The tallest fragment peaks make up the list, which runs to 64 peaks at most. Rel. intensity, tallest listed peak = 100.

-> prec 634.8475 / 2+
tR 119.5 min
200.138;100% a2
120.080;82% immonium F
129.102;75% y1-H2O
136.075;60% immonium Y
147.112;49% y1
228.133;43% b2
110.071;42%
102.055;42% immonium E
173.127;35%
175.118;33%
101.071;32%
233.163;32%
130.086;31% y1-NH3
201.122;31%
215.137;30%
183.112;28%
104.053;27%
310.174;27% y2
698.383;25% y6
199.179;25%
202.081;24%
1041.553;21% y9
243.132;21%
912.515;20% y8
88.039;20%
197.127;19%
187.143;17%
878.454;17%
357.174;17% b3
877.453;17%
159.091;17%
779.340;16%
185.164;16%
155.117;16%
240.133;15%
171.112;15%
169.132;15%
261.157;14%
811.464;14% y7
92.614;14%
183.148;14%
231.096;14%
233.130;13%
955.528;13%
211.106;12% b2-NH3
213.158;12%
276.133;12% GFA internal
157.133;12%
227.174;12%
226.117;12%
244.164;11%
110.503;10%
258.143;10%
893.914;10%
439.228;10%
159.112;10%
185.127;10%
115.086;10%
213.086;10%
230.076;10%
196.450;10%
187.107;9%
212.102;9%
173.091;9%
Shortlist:
  NLETIGFAIYK (99%)
Calculated mass: 1267.6812 Da
Mass error: -0.6 ppm
Intensity explained: 43%
Bond coverage: 6 of 10
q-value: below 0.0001
Protein match: calpain-2 (LOC115597148, A0A671YQ70)
Residues: 425-435
Residues the ladder does not order: N1-L2, G6-I9

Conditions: organism=Sparus aurata. Sample details: material: skin mucus; treatment: hypoxia. Proteolytic enzyme: trypsin. MS/MS acquired on Q Exactive.